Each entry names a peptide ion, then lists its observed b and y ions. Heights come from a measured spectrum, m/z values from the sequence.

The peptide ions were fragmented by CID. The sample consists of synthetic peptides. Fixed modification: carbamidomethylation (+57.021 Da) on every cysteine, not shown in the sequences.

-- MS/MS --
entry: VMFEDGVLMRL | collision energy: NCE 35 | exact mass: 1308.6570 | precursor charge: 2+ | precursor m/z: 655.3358
Peak | Peak m/z | norm. int. | Ion
1 | 589.788 | 100 | b10++
2 | 532.328 | 46 | y4+
3 | 1079.555 | 44 | y9+
4 | 419.243 | 26 | y3+
5 | 540.281 | 24 | y9++
6 | 803.444 | 22 | y7+
7 | 688.417 | 18 | y6+
8 | 891.428 | 15 | b8+
9 | 507.227 | 15 | b4+
10 | 778.344 | 14 | b7+
11 | 288.203 | 14 | y2+
12 | 1022.469 | 12 | b9+
13 | 631.396 | 12 | y5+
14 | 231.116 | 11 | b2+
15 | 622.254 | 8 | b5+
16 | 932.487 | 7 | y8+
17 | 679.276 | 6 | b6+
18 | 605.802 | 4 | y10++
19 | 1178.570 | 4 | b10+
20 | 378.185 | 3 | b3+
21 | 1210.596 | 1 | y10+
22 | 316.202 | 1 | y5++
23 | 466.747 | 1 | y8++

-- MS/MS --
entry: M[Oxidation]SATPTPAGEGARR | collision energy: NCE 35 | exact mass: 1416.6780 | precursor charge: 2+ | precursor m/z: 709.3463
Peak | Peak m/z | norm. int. | Ion
1 | 459.279 | 100 | y4+
2 | 506.270 | 84 | y10++
3 | 556.794 | 81 | y11++
4 | 592.313 | 72 | y12++
5 | 407.159 | 67 | b4+
6 | 407.220 | 67 | y8++
7 | 645.343 | 64 | y6+
8 | 1011.533 | 50 | y10+
9 | 1243.574 | 45 | b13+
10 | 702.313 | 44 | b7+
11 | 635.829 | 44 | y13++
12 | 959.414 | 39 | b10+
13 | 813.433 | 36 | y8+
14 | 306.112 | 18 | b3+
15 | 331.220 | 12 | y2+
16 | 1183.618 | 11 | y12+
17 | 605.260 | 10 | b6+
18 | 1087.472 | 8 | b12+
19 | 235.075 | 8 | b2+
20 | 588.321 | 6 | y5+
21 | 402.257 | 6 | y3+
22 | 1112.581 | 6 | y11+
23 | 914.480 | 5 | y9+
24 | 716.380 | 4 | y7+
25 | 1270.650 | 2 | y13+
26 | 830.371 | 2 | b9+
27 | 622.290 | 2 | b13++
28 | 504.212 | 1 | b5+

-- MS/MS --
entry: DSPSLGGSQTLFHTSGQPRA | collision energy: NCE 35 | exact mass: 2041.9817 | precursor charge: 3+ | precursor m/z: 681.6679
Peak | Peak m/z | norm. int. | Ion
1 | 614.278 | 100 | b7+
2 | 772.384 | 52 | y15++
3 | 664.318 | 27 | b13++
4 | 615.321 | 11 | y6+
5 | 829.369 | 10 | b9+
6 | 920.969 | 9 | y18++
7 | 607.817 | 7 | y11++
8 | 872.442 | 6 | y17++
9 | 828.926 | 5 | y16++
10 | 758.357 | 5 | b15++
11 | 387.151 | 5 | b4+
12 | 850.897 | 5 | b17++
13 | 743.873 | 5 | y14++
14 | 557.257 | 4 | b6+
15 | 557.294 | 4 | y10++
16 | 500.235 | 4 | b5+
17 | 500.752 | 4 | y9++
18 | 528.289 | 3 | y5+
19 | 715.363 | 3 | y13++
20 | 716.369 | 3 | y7+
21 | 930.416 | 3 | b10+
22 | 977.474 | 2 | b19++
23 | 899.424 | 2 | b18++
24 | 300.119 | 2 | b3+
25 | 471.267 | 2 | y4+
26 | 427.217 | 2 | y8++
27 | 343.209 | 2 | y3+
28 | 1043.500 | 1 | b11+
29 | 964.485 | 1 | y19++
30 | 701.310 | 1 | b8+
31 | 1000.496 | 1 | y9+
32 | 853.427 | 1 | y8+
33 | 246.156 | 1 | y2+
34 | 1190.569 | 1 | b12+
35 | 308.164 | 1 | y6++
36 | 203.066 | 1 | b2+
37 | 236.137 | 1 | y4++
38 | 1214.628 | 1 | y11+
39 | 1113.580 | 1 | y10+

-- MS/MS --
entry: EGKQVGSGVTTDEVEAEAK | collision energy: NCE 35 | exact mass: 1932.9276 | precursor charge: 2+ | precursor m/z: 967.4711
Peak | Peak m/z | norm. int. | Ion
1 | 1392.649 | 100 | y14+
2 | 1092.505 | 66 | y10+
3 | 1491.717 | 41 | y15+
4 | 1248.595 | 38 | y12+
5 | 874.439 | 25 | y17++
6 | 775.383 | 25 | y7+
7 | 1335.627 | 23 | y13+
8 | 1159.559 | 17 | b12+
9 | 991.458 | 16 | y9+
10 | 842.437 | 14 | b9+
11 | 890.410 | 13 | y8+
12 | 1716.792 | 13 | b17+
13 | 1191.574 | 13 | y11+
14 | 943.484 | 13 | b10+
15 | 542.293 | 12 | b5+
16 | 1516.713 | 12 | b15+
17 | 1619.776 | 11 | y16+
18 | 418.230 | 11 | y4+
19 | 547.272 | 10 | y5+
20 | 894.418 | 9 | b18++
21 | 646.341 | 9 | y6+
22 | 858.900 | 9 | b17++
23 | 443.225 | 8 | b4+
24 | 1387.670 | 7 | b14+
25 | 668.317 | 7 | y13++
26 | 1288.602 | 6 | b13+
27 | 686.347 | 6 | b7+
28 | 743.368 | 5 | b8+
29 | 1587.750 | 4 | b16+
30 | 758.860 | 3 | b15++
31 | 1787.829 | 3 | b18+
32 | 599.315 | 3 | b6+
33 | 596.291 | 3 | y11++
34 | 1044.532 | 3 | b11+
35 | 694.339 | 3 | b14++
36 | 496.233 | 2 | y9++
37 | 347.193 | 2 | y3+
38 | 746.362 | 2 | y15++
39 | 644.804 | 1 | b13++
40 | 546.756 | 1 | y10++
41 | 315.166 | 1 | b3+
42 | 472.246 | 1 | b10++
43 | 696.828 | 1 | y14++

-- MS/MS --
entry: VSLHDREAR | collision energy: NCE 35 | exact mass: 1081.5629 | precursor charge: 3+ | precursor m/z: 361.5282
Peak | Peak m/z | norm. int. | Ion
1 | 492.254 | 100 | y8++
2 | 448.738 | 48 | y7++
3 | 392.196 | 19 | y6++
4 | 175.119 | 17 | y1+
5 | 246.156 | 11 | y2+
6 | 323.667 | 10 | y5++
7 | 266.154 | 9 | y4++
8 | 187.108 | 9 | b2+
9 | 419.214 | 6 | b7++
10 | 437.251 | 5 | b4+
11 | 300.192 | 3 | b3+
12 | 454.733 | 3 | b8++
13 | 219.129 | 3 | b4++
14 | 552.278 | 3 | b5+
15 | 375.199 | 2 | y3+
16 | 188.103 | 2 | y3++
17 | 708.379 | 1 | b6+
18 | 646.327 | 1 | y5+

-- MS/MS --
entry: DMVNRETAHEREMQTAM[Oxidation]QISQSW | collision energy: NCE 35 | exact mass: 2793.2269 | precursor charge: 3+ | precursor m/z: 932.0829
Peak | Peak m/z | norm. int. | Ion
1 | 1144.514 | 100 | b19++
2 | 864.383 | 78 | b14++
3 | 1252.060 | 40 | b21++
4 | 1087.972 | 28 | b18++
5 | 1023.943 | 19 | b17++
6 | 914.907 | 19 | b15++
7 | 1188.031 | 17 | b20++
8 | 917.415 | 12 | b8+
9 | 895.398 | 11 | y7+
10 | 800.354 | 11 | b13++
11 | 950.425 | 7 | b16++
12 | 1295.576 | 7 | b22++
13 | 748.362 | 5 | y6+
14 | 507.220 | 5 | y4+
15 | 292.129 | 5 | y2+
16 | 745.330 | 4 | b6+
17 | 670.312 | 4 | b11++
18 | 846.377 | 4 | b7+
19 | 1183.516 | 3 | b10+
20 | 1089.981 | 3 | y18++
21 | 1067.483 | 3 | y9+
22 | 734.833 | 3 | b12++
23 | 806.366 | 3 | y13++
24 | 966.435 | 2 | y8+
25 | 974.936 | 2 | y16++
26 | 1195.541 | 2 | y10+
27 | 1168.031 | 2 | y19++
28 | 592.262 | 2 | b10++
29 | 1054.474 | 2 | b9+
30 | 460.186 | 2 | b4+
31 | 616.287 | 1 | b5+
32 | 620.304 | 1 | y5+
33 | 420.188 | 1 | y3+
34 | 1326.582 | 1 | y11+
35 | 1225.053 | 1 | y20++
36 | 1274.587 | 1 | y21++
37 | 1611.725 | 1 | y13+
38 | 1339.617 | 1 | b11+
39 | 1455.624 | 1 | y12+
40 | 459.211 | 1 | b8++
41 | 373.169 | 1 | b6++
42 | 1740.768 | 1 | y14+
43 | 346.143 | 1 | b3+
44 | 1340.107 | 1 | y22++
45 | 1599.700 | 1 | b13+

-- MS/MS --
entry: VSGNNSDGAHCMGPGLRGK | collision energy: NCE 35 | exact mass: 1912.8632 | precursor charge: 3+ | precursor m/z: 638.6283
Peak | Peak m/z | norm. int. | Ion
1 | 864.389 | 100 | y17++
2 | 907.905 | 63 | y18++
3 | 975.486 | 41 | y9+
4 | 627.394 | 40 | y6+
5 | 620.806 | 40 | y12++
6 | 855.875 | 18 | b17++
7 | 721.835 | 17 | y14++
8 | 778.856 | 16 | y15++
9 | 678.319 | 13 | y13++
10 | 592.295 | 12 | y11++
11 | 835.878 | 12 | y16++
12 | 615.735 | 11 | b12++
13 | 556.776 | 7 | y10++
14 | 488.247 | 7 | y9++
15 | 550.215 | 5 | b11++
16 | 815.456 | 5 | y8+
17 | 472.215 | 5 | b5+
18 | 684.415 | 4 | y7+
19 | 802.333 | 4 | b9+
20 | 559.247 | 4 | b6+
21 | 674.274 | 4 | b7+
22 | 884.386 | 3 | b18++
23 | 473.319 | 3 | y4+
24 | 777.825 | 3 | b16++
25 | 530.341 | 3 | y5+
26 | 314.200 | 3 | y6++
27 | 244.129 | 3 | b3+
28 | 408.231 | 2 | y8++
29 | 731.295 | 2 | b8+
30 | 204.134 | 2 | y2+
31 | 470.199 | 2 | b10++
32 | 358.172 | 1 | b4+
33 | 939.391 | 1 | b10+
34 | 360.235 | 1 | y3+
35 | 187.108 | 1 | b2+
36 | 1240.604 | 1 | y12+
37 | 644.246 | 1 | b13++
38 | 1099.422 | 1 | b11+
39 | 1112.545 | 1 | y10+
40 | 237.163 | 1 | y4++
41 | 1287.484 | 1 | b13+
42 | 1183.582 | 1 | y11+

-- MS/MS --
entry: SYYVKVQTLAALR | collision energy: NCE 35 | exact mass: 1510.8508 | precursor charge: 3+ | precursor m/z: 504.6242
Peak | Peak m/z | norm. int. | Ion
1 | 631.385 | 100 | y11++
2 | 549.853 | 13 | y10++
3 | 251.103 | 8 | b2+
4 | 430.277 | 5 | y4+
5 | 414.166 | 2 | b3+
6 | 541.798 | 1 | b9++
7 | 359.240 | 1 | y3+
8 | 644.409 | 1 | y6+
9 | 543.361 | 1 | y5+
10 | 513.234 | 1 | b4+
11 | 485.256 | 1 | b8++
12 | 969.504 | 1 | b8+
13 | 434.732 | 1 | b7++
14 | 612.835 | 1 | b11++
15 | 577.316 | 1 | b10++
16 | 871.536 | 1 | y8+
17 | 288.203 | 1 | y2+
18 | 772.468 | 1 | y7+
19 | 712.917 | 1 | y12++
20 | 641.329 | 1 | b5+
21 | 386.737 | 1 | y7++
22 | 272.184 | 1 | y5++
23 | 868.456 | 1 | b7+
24 | 740.398 | 1 | b6+
25 | 322.708 | 1 | y6++
26 | 436.272 | 1 | y8++
27 | 175.119 | 1 | y1+
28 | 669.377 | 1 | b12++
29 | 215.642 | 1 | y4++
30 | 999.631 | 1 | y9+
31 | 1082.588 | 1 | b9+
32 | 1224.662 | 1 | b11+

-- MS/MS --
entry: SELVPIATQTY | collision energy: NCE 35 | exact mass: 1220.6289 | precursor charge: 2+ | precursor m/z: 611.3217
Peak | Peak m/z | norm. int. | Ion
1 | 793.409 | 100 | y7+
2 | 429.234 | 58 | b4+
3 | 512.235 | 44 | y4+
4 | 710.408 | 36 | b7+
5 | 330.166 | 26 | b3+
6 | 583.272 | 19 | y5+
7 | 639.371 | 11 | b6+
8 | 1040.562 | 11 | b10+
9 | 182.081 | 8 | y1+
10 | 217.082 | 6 | b2+
11 | 892.477 | 4 | y8+
12 | 411.187 | 3 | y3+
13 | 939.515 | 3 | b9+
14 | 811.456 | 3 | b8+
15 | 283.129 | 2 | y2+
16 | 526.287 | 2 | b5+
17 | 696.356 | 1 | y6+
18 | 1005.562 | 1 | y9+

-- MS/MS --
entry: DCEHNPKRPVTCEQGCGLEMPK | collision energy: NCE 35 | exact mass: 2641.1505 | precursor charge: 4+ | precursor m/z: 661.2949
Peak | Peak m/z | norm. int. | Ion
1 | 756.658 | 100 | b19+++
2 | 891.406 | 84 | y8+
3 | 674.354 | 80 | y6+
4 | 800.338 | 66 | b20+++
5 | 603.598 | 63 | b15+++
6 | 812.354 | 61 | b13++
7 | 541.905 | 56 | b13+++
8 | 542.166 | 56 | b4+
9 | 876.383 | 47 | b14++
10 | 834.385 | 42 | y7+
11 | 904.894 | 41 | b15++
12 | 789.705 | 34 | y20+++
13 | 504.249 | 27 | y4+
14 | 1013.420 | 26 | b17++
15 | 617.293 | 25 | b10++
16 | 617.333 | 25 | y5+
17 | 244.166 | 22 | y2+
18 | 747.832 | 21 | b12++
19 | 1134.483 | 21 | b19++
20 | 1134.511 | 21 | b9+
21 | 713.644 | 19 | b18+++
22 | 746.691 | 19 | y19+++
23 | 417.696 | 16 | y7++
24 | 375.206 | 15 | y3+
25 | 832.689 | 13 | b21+++
26 | 803.357 | 13 | y14++
27 | 630.639 | 12 | y16+++
28 | 984.909 | 12 | b16++
29 | 1019.465 | 11 | y9+
30 | 446.207 | 10 | y8++
31 | 498.891 | 9 | b12+++
32 | 519.233 | 8 | b8++
33 | 881.357 | 8 | b7+
34 | 881.408 | 8 | y15++
35 | 587.941 | 7 | y15+++
36 | 510.236 | 7 | y9++
37 | 567.759 | 7 | b9++
38 | 705.297 | 7 | y12++
39 | 276.065 | 6 | b2+
40 | 667.817 | 4 | b11++
41 | 405.107 | 4 | b3+
42 | 1069.962 | 4 | b18++
43 | 654.773 | 3 | y11++
44 | 754.831 | 3 | y13++
45 | 993.982 | 3 | y17++
46 | 1148.507 | 2 | y10+
47 | 445.547 | 2 | b11+++
48 | 377.135 | 2 | b6++
49 | 346.491 | 2 | b8+++
50 | 945.455 | 2 | y16++
51 | 337.681 | 2 | y6++
52 | 1037.458 | 2 | b8+
53 | 656.209 | 1 | b5+
54 | 441.182 | 1 | b7++
55 | 411.865 | 1 | b10+++
56 | 1119.532 | 1 | y19++
57 | 309.170 | 1 | y5++
58 | 1184.054 | 1 | y20++
59 | 294.457 | 1 | b7+++
60 | 662.990 | 1 | y17+++
61 | 1248.530 | 1 | b21++
62 | 1233.579 | 1 | b10+
63 | 271.587 | 1 | b4++
64 | 1200.003 | 1 | b20++
65 | 656.942 | 1 | b16+++

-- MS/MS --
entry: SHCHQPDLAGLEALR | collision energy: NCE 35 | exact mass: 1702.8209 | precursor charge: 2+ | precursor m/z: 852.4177
Peak | Peak m/z | norm. int. | Ion
1 | 1054.589 | 100 | y10+
2 | 650.246 | 38 | b5+
3 | 842.509 | 25 | y8+
4 | 740.372 | 23 | y13++
5 | 1319.707 | 19 | y12+
6 | 1182.648 | 16 | y11+
7 | 385.129 | 9 | b3+
8 | 729.425 | 8 | y7+
9 | 658.388 | 8 | y6+
10 | 808.902 | 7 | y14++
11 | 522.188 | 6 | b4+
12 | 660.357 | 6 | y12++
13 | 1046.447 | 6 | b9+
14 | 1479.737 | 5 | y13+
15 | 862.326 | 5 | b7+
16 | 975.410 | 5 | b8+
17 | 1345.595 | 4 | b12+
18 | 673.301 | 4 | b12++
19 | 957.536 | 3 | y9+
20 | 488.209 | 3 | b8++
21 | 488.283 | 3 | y4+
22 | 1529.717 | 3 | b14+
23 | 1216.553 | 3 | b11+
24 | 359.240 | 3 | y3+
25 | 747.299 | 2 | b6+
26 | 601.367 | 2 | y5+
27 | 765.362 | 2 | b14++
28 | 608.780 | 1 | b11++
29 | 552.238 | 1 | b10++
30 | 1103.469 | 1 | b10+
31 | 1416.632 | 1 | b13+
32 | 708.820 | 1 | b13++
33 | 288.203 | 1 | y2+
34 | 365.216 | 1 | y7++
35 | 479.272 | 1 | y9++
36 | 1616.796 | 1 | y14+

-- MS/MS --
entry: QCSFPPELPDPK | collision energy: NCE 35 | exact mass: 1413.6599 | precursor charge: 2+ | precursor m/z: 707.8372
Peak | Peak m/z | norm. int. | Ion
1 | 892.477 | 100 | y8+
2 | 1171.509 | 27 | b10+
3 | 643.808 | 22 | y11++
4 | 569.329 | 21 | y5+
5 | 244.166 | 19 | y2+
6 | 446.742 | 16 | y8++
7 | 359.193 | 15 | y3+
8 | 523.197 | 11 | b4+
9 | 1126.578 | 11 | y10+
10 | 456.245 | 11 | y4+
11 | 795.425 | 11 | y7+
12 | 959.429 | 9 | b8+
13 | 1268.562 | 9 | b11+
14 | 846.345 | 8 | b7+
15 | 1039.546 | 4 | y9+
16 | 289.096 | 4 | b2+
17 | 520.277 | 4 | y9++
18 | 376.129 | 4 | b3+
19 | 620.250 | 4 | b5+
20 | 717.302 | 3 | b6+
21 | 563.793 | 3 | y10++
22 | 349.690 | 2 | y6++
23 | 1286.609 | 2 | y11+
24 | 1056.482 | 1 | b9+
25 | 398.216 | 1 | y7++